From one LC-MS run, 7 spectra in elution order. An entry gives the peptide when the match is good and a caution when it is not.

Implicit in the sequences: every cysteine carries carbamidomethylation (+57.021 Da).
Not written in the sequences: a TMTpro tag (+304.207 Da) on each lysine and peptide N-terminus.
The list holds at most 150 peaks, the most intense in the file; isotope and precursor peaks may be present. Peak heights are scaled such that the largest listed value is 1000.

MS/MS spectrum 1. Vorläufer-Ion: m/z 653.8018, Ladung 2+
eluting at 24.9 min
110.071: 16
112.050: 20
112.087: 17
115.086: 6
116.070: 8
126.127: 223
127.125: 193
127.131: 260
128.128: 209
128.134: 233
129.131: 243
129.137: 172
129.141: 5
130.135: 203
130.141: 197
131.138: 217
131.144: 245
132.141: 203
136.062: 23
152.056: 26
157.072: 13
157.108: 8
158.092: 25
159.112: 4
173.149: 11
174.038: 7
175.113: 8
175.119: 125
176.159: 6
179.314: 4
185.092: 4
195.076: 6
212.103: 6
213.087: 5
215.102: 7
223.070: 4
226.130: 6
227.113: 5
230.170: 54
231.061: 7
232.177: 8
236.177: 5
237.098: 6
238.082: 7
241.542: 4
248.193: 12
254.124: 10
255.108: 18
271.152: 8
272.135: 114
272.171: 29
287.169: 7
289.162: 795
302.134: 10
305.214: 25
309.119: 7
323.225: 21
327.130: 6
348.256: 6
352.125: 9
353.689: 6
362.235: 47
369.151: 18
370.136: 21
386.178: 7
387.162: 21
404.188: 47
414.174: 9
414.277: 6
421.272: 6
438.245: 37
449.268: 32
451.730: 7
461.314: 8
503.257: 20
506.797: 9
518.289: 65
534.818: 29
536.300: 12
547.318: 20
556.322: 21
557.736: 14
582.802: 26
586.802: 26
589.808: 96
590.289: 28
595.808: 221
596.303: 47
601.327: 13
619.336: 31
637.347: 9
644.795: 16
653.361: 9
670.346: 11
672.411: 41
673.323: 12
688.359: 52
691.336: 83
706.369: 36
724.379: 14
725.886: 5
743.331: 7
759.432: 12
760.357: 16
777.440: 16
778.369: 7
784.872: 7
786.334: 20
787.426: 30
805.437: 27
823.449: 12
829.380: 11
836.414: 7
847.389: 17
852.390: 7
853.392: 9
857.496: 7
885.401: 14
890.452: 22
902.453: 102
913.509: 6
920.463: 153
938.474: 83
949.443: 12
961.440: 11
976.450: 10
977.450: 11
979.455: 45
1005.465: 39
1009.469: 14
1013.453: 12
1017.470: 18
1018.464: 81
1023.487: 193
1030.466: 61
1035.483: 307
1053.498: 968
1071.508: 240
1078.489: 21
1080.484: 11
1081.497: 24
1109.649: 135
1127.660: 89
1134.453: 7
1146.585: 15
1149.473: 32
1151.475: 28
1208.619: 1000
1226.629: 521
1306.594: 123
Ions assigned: 175.119 = y(1), 289.162 = y(2), 404.188 = y(3), 503.257 = y(4), 590.289 = y(5), 691.336 = y(6), 362.235 = b(1), 449.268 = b(2), 157.108 = y(1)-H2O, 158.092 = y(1)-NH3, 271.152 = y(2)-H2O, 272.135 = y(2)-NH3, 386.178 = y(3)-H2O, 387.162 = y(3)-NH3, 673.323 = y(6)-H2O, 760.357 = y(7)-H3PO4, 847.389 = y(8)-H3PO4, 518.289 = b(3)-H3PO4, 619.336 = b(4)-H3PO4, 706.369 = b(5)-H3PO4, 786.334 = b(5)-H2O, 805.437 = b(6)-H3PO4, 885.401 = b(6)-H2O, 920.463 = b(7)-H3PO4, 421.272 = a(2), 644.795 = parent-H2O²⁺, 1306.594 = parent, 302.134 = int SVD, 112.087 = imm. R-NH3, 305.214 = cleaved tag, 126.127 = reporter, 127.125 = reporter, 127.131 = reporter, 128.128 = reporter, 128.134 = reporter, 129.131 = reporter, 129.137 = reporter, 129.141 = reporter, 130.135 = reporter, 130.141 = reporter, 131.138 = reporter, 131.144 = reporter, 132.141 = reporter
First choice: GSS[Phospho]TSVDNR
Confidence: 85%
Other possibilities: GSST[Phospho]SVDNR, 10%
These differ only in where the modification sits.
Bonds covered: 8 of 8
Observed mass: 1305.589 Da

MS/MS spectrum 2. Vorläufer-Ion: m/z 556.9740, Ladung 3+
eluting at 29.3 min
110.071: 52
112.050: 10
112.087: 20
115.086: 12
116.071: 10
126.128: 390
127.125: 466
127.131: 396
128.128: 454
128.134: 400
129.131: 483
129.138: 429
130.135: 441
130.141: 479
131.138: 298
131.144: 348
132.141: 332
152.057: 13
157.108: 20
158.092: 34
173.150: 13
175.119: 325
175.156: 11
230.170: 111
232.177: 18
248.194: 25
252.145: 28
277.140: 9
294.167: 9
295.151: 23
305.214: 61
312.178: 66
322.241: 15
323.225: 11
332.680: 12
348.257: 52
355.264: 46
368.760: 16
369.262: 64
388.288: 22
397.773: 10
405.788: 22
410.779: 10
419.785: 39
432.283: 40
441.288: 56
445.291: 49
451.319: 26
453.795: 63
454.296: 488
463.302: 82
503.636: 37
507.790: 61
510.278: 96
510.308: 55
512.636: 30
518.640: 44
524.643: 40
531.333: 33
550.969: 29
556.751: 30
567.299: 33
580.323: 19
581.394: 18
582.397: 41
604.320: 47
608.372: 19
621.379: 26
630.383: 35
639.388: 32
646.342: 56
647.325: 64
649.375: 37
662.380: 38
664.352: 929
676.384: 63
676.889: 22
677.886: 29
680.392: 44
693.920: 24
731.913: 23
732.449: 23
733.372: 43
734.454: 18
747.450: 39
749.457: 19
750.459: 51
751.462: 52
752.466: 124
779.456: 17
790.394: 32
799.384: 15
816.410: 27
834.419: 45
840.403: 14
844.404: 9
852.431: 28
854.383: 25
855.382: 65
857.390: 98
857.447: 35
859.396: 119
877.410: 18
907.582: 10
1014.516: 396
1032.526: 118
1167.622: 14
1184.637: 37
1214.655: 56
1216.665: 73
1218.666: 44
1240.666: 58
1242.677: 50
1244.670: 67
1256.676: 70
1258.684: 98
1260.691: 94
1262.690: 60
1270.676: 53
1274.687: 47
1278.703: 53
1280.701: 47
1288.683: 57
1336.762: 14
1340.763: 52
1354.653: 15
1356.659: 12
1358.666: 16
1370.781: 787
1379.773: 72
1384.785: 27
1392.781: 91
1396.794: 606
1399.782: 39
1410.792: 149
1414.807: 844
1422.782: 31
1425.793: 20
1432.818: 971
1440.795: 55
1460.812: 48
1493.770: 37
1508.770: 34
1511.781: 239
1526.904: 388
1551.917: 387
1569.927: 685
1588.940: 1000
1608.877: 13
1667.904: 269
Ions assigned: 175.119 = y(1), 312.178 = y(2), 510.278 = y(4), 567.299 = y(5), 664.352 = y(6), 332.680 = y(6)²⁺, 369.262 = b(1)²⁺, 419.785 = b(2)²⁺, 580.323 = b(5)²⁺, 157.108 = y(1)-H2O, 158.092 = y(1)-NH3, 294.167 = y(2)-H2O, 295.151 = y(2)-NH3, 646.342 = y(6)-H2O, 647.325 = y(6)-NH3, 733.372 = y(7)-H3PO4, 834.419 = y(8)-H3PO4, 410.779 = b(2)-H2O²⁺, 907.582 = b(3)-H3PO4, 454.296 = b(3)-H3PO4²⁺, 531.333 = b(5)-H3PO4²⁺, 630.383 = b(7)-H3PO4²⁺, 550.969 = parent-H2O³⁺, 110.071 = imm. H, 112.087 = imm. R-NH3, 305.214 = cleaved tag, 126.128 = reporter, 127.125 = reporter, 127.131 = reporter, 128.128 = reporter, 128.134 = reporter, 129.131 = reporter, 129.138 = reporter, 130.135 = reporter, 130.141 = reporter, 131.138 = reporter, 131.144 = reporter, 132.141 = reporter
First choice: KTS[Phospho]PGPTHR
Confidence: 99%
Other possibilities: -
Bonds covered: 7 of 8
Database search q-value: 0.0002
Observed mass: 1667.900 Da

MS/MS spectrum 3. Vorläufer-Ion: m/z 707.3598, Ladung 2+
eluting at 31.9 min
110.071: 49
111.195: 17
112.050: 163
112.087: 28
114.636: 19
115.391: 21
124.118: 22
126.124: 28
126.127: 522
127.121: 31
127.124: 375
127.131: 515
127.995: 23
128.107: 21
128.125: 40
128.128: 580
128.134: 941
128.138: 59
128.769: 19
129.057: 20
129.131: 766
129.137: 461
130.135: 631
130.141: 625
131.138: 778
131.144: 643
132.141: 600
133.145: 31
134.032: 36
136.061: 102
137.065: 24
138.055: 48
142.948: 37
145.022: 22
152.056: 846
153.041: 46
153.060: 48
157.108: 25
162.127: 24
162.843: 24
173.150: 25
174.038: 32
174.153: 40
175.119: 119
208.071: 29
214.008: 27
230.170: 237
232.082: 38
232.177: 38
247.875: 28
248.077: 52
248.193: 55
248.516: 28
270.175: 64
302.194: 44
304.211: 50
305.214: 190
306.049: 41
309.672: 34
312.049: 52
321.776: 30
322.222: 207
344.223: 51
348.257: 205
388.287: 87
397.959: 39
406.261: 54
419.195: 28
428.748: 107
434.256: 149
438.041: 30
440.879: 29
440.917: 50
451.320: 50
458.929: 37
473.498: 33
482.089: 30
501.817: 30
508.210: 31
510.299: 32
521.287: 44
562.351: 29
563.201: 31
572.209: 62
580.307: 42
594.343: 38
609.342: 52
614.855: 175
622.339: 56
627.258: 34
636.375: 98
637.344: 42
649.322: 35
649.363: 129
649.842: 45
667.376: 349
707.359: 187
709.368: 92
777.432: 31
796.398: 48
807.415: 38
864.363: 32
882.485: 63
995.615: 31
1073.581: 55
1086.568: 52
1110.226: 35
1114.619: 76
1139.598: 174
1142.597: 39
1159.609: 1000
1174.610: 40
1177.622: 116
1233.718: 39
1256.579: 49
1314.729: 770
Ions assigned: 451.320 = y(1), 434.256 = b(1), 521.287 = b(2), 622.339 = b(3), 709.368 = b(4), 796.398 = b(5), 882.485 = y(6)-H3PO4, 406.261 = a(1), 594.343 = a(3), 707.359 = parent²⁺, 305.214 = cleaved tag, 126.124 = reporter, 126.127 = reporter, 127.121 = reporter, 127.124 = reporter, 127.131 = reporter, 128.125 = reporter, 128.128 = reporter, 128.134 = reporter, 128.138 = reporter, 129.131 = reporter, 129.137 = reporter, 130.135 = reporter, 130.141 = reporter, 131.138 = reporter, 131.144 = reporter, 132.141 = reporter, 133.145 = reporter
First choice: ESTSSS[Phospho]K
Confidence: 80%
Other possibilities: ESTSS[Phospho]SK, 10%
These differ only in where the modification sits.
Observed mass: 1412.705 Da

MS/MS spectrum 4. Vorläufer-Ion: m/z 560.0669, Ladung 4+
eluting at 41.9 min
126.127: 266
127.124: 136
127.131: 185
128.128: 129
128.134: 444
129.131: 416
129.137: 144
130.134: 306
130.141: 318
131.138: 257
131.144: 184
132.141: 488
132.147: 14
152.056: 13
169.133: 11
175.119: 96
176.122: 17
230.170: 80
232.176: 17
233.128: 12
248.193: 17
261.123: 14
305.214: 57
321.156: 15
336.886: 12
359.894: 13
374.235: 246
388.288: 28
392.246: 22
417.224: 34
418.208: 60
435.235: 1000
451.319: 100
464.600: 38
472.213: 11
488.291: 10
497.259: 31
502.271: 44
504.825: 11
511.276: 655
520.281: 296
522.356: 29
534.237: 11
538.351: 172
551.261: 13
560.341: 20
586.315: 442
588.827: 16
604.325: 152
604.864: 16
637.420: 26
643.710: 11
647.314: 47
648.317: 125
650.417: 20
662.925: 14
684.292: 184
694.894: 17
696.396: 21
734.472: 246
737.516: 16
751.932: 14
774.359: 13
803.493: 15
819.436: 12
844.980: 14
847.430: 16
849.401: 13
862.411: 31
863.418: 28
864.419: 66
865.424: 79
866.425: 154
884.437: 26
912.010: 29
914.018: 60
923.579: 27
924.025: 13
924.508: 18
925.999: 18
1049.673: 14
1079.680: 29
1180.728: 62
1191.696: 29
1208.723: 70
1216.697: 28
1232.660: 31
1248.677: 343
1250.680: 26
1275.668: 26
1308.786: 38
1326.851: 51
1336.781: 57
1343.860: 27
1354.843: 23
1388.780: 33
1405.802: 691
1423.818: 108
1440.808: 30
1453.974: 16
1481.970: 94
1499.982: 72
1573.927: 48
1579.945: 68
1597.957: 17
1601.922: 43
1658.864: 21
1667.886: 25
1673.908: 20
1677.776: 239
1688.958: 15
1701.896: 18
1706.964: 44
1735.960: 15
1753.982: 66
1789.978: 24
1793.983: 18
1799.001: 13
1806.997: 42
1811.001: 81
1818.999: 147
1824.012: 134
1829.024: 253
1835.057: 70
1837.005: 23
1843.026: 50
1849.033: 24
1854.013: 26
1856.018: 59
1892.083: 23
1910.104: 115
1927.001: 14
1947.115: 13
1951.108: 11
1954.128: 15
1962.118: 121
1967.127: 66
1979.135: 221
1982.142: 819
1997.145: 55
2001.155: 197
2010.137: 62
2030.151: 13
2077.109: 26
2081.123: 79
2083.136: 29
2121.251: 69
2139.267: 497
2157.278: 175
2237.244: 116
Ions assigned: 451.319 = y(1), 538.351 = y(2), 637.420 = y(3), 734.472 = y(4), 737.516 = b(1), 923.579 = b(3), 1079.680 = b(4), 1208.723 = b(5), 604.864 = b(5)²⁺, 1336.781 = b(6), 803.493 = y(5)-H3PO4, 884.437 = y(5)-NH3, 1216.697 = y(8)-H3PO4, 1191.696 = b(5)-NH3, 1405.802 = b(7)-H3PO4, 751.932 = b(8)-H3PO4²⁺, 1601.922 = b(9)-H3PO4, 1688.958 = b(10)-H3PO4, 844.980 = b(10)-H3PO4²⁺, 1180.728 = a(5), 1308.786 = a(6), 2237.244 = parent, 305.214 = cleaved tag, 126.127 = reporter, 127.124 = reporter, 127.131 = reporter, 128.128 = reporter, 128.134 = reporter, 129.131 = reporter, 129.137 = reporter, 130.134 = reporter, 130.141 = reporter, 131.138 = reporter, 131.144 = reporter, 132.141 = reporter, 132.147 = reporter
First choice: KADREQS[Phospho]PVSK
Confidence: 90%
Other possibilities: -
Bonds covered: 9 of 10
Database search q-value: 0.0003
Observed mass: 2236.238 Da

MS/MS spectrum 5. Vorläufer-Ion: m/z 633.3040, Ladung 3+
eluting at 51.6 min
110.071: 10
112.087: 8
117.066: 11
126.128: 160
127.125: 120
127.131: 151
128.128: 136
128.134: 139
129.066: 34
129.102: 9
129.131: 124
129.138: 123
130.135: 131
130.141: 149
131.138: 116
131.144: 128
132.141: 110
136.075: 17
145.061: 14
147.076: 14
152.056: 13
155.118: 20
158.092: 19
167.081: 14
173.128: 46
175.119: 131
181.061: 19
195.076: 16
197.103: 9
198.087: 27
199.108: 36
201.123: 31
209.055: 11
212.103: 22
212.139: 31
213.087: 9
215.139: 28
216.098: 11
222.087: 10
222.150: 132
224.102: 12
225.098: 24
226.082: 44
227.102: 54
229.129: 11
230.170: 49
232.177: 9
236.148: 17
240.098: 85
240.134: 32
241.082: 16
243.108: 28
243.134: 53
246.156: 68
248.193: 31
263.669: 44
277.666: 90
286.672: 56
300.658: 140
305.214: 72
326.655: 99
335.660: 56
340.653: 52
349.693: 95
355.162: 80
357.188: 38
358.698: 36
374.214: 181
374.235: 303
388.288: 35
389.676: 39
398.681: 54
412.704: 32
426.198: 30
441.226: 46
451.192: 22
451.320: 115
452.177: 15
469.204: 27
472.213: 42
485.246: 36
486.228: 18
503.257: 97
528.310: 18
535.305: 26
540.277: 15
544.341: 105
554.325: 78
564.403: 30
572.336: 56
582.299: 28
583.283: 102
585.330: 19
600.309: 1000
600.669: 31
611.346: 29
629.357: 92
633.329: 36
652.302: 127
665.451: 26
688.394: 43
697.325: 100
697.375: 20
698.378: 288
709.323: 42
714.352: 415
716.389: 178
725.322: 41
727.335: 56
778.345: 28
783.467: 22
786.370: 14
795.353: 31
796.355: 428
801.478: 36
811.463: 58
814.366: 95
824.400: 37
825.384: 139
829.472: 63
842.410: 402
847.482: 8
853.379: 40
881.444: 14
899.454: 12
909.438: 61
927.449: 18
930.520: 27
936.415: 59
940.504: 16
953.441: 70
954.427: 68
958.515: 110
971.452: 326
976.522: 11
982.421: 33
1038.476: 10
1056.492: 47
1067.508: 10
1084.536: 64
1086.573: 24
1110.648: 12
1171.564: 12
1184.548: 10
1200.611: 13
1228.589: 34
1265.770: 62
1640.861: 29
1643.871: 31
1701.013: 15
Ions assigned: 175.119 = y(1), 246.156 = y(2), 374.214 = y(3), 503.257 = y(4), 600.309 = y(5), 300.658 = y(5)²⁺, 714.352 = y(6), 842.410 = y(7), 971.452 = y(8), 486.228 = y(8)²⁺, 1084.536 = y(9), 1171.564 = y(10), 1228.589 = y(11), 472.213 = b(1), 727.335 = b(4), 814.366 = b(5), 927.449 = b(6), 1056.492 = b(7), 1184.548 = b(8), 158.092 = y(1)-NH3, 229.129 = y(2)-NH3, 357.188 = y(3)-NH3, 485.246 = y(4)-H2O, 582.299 = y(5)-H2O, 583.283 = y(5)-NH3, 697.325 = y(6)-NH3, 824.400 = y(7)-H2O, 825.384 = y(7)-NH3, 412.704 = y(7)-H2O²⁺, 953.441 = y(8)-H2O, 954.427 = y(8)-NH3, 1067.508 = y(9)-NH3, 572.336 = b(3)-H3PO4, 652.302 = b(3)-H2O, 629.357 = b(4)-H3PO4, 709.323 = b(4)-H2O, 716.389 = b(5)-H3PO4, 796.355 = b(5)-H2O, 829.472 = b(6)-H3PO4, 909.438 = b(6)-H2O, 958.515 = b(7)-H3PO4, 1038.476 = b(7)-H2O, 1086.573 = b(8)-H3PO4, 1200.611 = b(9)-H3PO4, 786.370 = a(5), 899.454 = a(6), 117.066 = int GS-CO, 145.061 = int GS, 173.128 = int SL-CO, 199.108 = int PT, 201.123 = int SL, 212.103 = int NP, 215.139 = int LE-CO, 227.102 = int PE, 243.108 = int QN, 243.134 = int LE, 355.162 = int PEQ, 426.198 = int PEQA, 469.204 = int EQNP, 112.087 = imm. R-NH3, 305.214 = cleaved tag, 126.128 = reporter, 127.125 = reporter, 127.131 = reporter, 128.128 = reporter, 128.134 = reporter, 129.131 = reporter, 129.138 = reporter, 130.135 = reporter, 130.141 = reporter, 131.138 = reporter, 131.144 = reporter, 132.141 = reporter
First choice: S[Phospho]PTGSLEQNPEQAR
Confidence: 99%
Other possibilities: -
Bonds covered: 12 of 13
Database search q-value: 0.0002
Observed mass: 1896.890 Da

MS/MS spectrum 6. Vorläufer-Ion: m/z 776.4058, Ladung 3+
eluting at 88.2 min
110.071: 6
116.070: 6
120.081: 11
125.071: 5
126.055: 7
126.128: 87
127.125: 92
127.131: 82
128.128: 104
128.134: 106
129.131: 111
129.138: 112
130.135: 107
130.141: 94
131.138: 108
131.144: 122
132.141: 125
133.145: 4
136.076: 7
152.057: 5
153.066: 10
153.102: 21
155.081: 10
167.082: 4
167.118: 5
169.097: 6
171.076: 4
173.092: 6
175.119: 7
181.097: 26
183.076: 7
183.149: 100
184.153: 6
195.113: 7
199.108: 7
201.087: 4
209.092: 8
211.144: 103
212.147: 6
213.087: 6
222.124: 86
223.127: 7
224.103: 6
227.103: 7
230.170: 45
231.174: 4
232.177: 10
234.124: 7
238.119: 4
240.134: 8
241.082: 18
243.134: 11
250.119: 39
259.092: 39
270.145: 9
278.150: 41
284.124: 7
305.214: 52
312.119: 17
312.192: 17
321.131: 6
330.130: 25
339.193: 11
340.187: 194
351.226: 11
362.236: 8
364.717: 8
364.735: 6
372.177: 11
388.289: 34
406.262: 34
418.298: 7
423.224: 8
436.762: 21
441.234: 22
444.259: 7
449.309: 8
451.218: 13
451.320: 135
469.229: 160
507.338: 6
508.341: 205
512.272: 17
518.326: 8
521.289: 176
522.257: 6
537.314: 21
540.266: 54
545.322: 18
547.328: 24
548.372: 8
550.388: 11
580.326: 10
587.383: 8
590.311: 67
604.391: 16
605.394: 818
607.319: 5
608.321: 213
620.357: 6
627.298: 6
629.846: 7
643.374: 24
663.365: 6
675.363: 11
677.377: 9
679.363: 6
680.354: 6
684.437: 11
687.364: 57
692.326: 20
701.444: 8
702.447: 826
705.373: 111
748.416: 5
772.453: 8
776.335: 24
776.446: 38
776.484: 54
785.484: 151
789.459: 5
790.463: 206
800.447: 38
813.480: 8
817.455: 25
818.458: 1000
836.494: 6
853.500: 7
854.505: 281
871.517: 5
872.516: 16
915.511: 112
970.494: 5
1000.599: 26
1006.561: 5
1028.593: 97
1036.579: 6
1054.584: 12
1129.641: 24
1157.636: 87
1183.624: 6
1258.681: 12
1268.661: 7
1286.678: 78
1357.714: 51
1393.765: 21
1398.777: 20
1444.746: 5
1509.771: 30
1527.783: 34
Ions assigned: 451.320 = y(1), 508.341 = y(2), 605.394 = y(3), 702.447 = y(4), 970.494 = y(6), 406.262 = b(1), 521.289 = b(2), 608.321 = b(3), 705.373 = b(4), 818.458 = b(5), 915.511 = b(6), 1028.593 = b(7), 1157.636 = b(8), 1286.678 = b(9), 1357.714 = b(10), 1444.746 = b(11), 587.383 = y(3)-H2O, 684.437 = y(4)-H2O, 785.484 = y(5)-H3PO4, 872.516 = y(6)-H3PO4, 436.762 = y(6)-H3PO4²⁺, 590.311 = b(3)-H2O, 687.364 = b(4)-H2O, 800.447 = b(5)-H2O, 1268.661 = b(9)-H2O, 1527.783 = b(12)-H3PO4, 580.326 = a(3), 677.377 = a(4), 790.463 = a(5), 1000.599 = a(7), 1129.641 = a(8), 1258.681 = a(9), 155.081 = int PG, 167.118 = int PP-CO, 173.092 = int EA-CO, 183.076 = int EA-H2O, 183.149 = int PL-CO, 195.113 = int PP, 201.087 = int EA, 211.144 = int PL, 241.082 = int EE-H2O, 243.134 = int LE, 259.092 = int EE, 312.119 = int EEA-H2O, 330.130 = int EEA, 340.187 = int PLE, 372.177 = int LEE, 469.229 = int PLEE, 540.266 = int PLEEA, 627.298 = int PLEEAS, 679.363 = int PLPLEE, 305.214 = cleaved tag, 126.128 = reporter, 127.125 = reporter, 127.131 = reporter, 128.128 = reporter, 128.134 = reporter, 129.131 = reporter, 129.138 = reporter, 130.135 = reporter, 130.141 = reporter, 131.138 = reporter, 131.144 = reporter, 132.141 = reporter, 133.145 = reporter, 184.153 = int PL-CO iso1, 212.147 = int PL iso1
First choice: TDSPLPLEEAST[Phospho]PPGK
Confidence: 95%
Other possibilities: -
Bonds covered: 15 of 15
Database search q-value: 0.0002
Observed mass: 2326.196 Da

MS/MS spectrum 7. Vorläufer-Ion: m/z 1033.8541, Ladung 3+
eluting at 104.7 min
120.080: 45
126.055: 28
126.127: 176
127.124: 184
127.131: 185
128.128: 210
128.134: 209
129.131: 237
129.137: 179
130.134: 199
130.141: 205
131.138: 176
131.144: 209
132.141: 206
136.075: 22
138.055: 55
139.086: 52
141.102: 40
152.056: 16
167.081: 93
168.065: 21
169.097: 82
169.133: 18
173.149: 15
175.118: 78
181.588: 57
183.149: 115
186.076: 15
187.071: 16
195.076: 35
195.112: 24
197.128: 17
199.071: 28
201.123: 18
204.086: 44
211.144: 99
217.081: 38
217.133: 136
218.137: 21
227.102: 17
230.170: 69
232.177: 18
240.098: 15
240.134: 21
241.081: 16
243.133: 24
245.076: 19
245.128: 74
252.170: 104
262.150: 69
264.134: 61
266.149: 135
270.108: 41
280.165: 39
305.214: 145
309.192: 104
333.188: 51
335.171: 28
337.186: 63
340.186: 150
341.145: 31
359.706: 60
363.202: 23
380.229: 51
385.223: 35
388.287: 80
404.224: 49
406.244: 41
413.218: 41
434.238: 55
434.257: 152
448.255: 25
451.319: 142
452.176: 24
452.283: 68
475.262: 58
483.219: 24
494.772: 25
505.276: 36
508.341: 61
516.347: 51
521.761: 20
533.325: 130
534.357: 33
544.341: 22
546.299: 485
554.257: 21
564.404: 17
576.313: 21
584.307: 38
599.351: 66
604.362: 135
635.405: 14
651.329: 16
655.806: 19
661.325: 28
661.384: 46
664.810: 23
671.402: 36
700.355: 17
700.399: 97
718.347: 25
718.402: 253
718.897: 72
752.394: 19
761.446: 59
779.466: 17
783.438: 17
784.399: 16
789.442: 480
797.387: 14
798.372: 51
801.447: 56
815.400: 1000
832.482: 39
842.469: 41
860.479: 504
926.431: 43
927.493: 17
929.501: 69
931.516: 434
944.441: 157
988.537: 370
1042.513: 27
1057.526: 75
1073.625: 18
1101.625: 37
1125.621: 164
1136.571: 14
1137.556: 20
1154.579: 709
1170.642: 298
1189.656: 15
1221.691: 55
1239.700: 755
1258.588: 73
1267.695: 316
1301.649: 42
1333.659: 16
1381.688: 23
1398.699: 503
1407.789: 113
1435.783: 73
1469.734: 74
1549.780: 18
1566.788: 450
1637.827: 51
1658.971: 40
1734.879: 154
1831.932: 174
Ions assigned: 175.118 = y(1), 262.150 = y(2), 333.188 = y(3), 404.224 = y(4), 475.262 = y(5), 546.299 = y(6), 661.325 = y(7), 718.347 = y(8), 815.400 = y(9), 944.441 = y(10), 1057.526 = y(11), 1154.579 = y(12), 1301.649 = y(13), 651.329 = y(13)²⁺, 1398.699 = y(14), 1469.734 = y(15), 1566.788 = y(16), 1637.827 = y(17), 1734.879 = y(18), 1831.932 = y(19), 1333.659 = y(29)²⁺, 434.257 = b(1), 533.325 = b(2), 604.362 = b(3), 661.384 = b(4), 718.402 = b(5), 789.442 = b(6), 860.479 = b(7), 931.516 = b(8), 988.537 = b(9), 1101.625 = b(10), 797.387 = y(9)-H2O, 798.372 = y(9)-NH3, 926.431 = y(10)-H2O, 1136.571 = y(12)-H2O, 1137.556 = y(12)-NH3, 700.399 = b(5)-H2O, 842.469 = b(7)-H2O, 1170.642 = b(11)-H3PO4, 1267.695 = b(12)-H3PO4, 1435.783 = b(14)-H3PO4, 761.446 = a(6), 832.482 = a(7), 1073.625 = a(10), 141.102 = int PA-CO, 169.097 = int PA, 183.149 = int PL-CO, 187.071 = int DA, 195.112 = int PP, 211.144 = int PL, 217.133 = int PF-CO, 227.102 = int EP, 240.134 = int APA, 243.133 = int LE, 245.128 = int PF, 266.149 = int PPA, 270.108 = int PGD, 337.186 = int PAPA, 340.186 = int PLE, 341.145 = int PGDA, 363.202 = int PPAP, 413.218 = int PAPF, 434.238 = int PPAPA, 483.219 = int PGDAAA, 584.307 = int PFPLE, 120.080 = imm. F, 305.214 = cleaved tag, 126.127 = reporter, 127.124 = reporter, 127.131 = reporter, 128.128 = reporter, 128.134 = reporter, 129.131 = reporter, 129.137 = reporter, 130.134 = reporter, 130.141 = reporter, 131.138 = reporter, 131.144 = reporter, 132.141 = reporter, 218.137 = int PF-CO iso1
First choice: EVAGGAAAGLS[Phospho]PPAPAPFPLEPGDAAAASR
Confidence: 99%
Other possibilities: -
Bonds covered: 29 of 29
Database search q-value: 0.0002
Observed mass: 3098.540 Da

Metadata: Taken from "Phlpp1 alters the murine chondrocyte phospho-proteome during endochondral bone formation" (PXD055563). Sample origin: Mus musculus. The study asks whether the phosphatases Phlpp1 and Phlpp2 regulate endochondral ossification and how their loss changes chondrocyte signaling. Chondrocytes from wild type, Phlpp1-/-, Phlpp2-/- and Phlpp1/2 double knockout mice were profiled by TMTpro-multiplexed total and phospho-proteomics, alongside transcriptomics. Sample conditions: material: chondrocytes; extract: phosphopeptide enriched (Fe-NTA); fraction: 04. Digested with trypsin. Analysis was carried out on Orbitrap Fusion Lumos.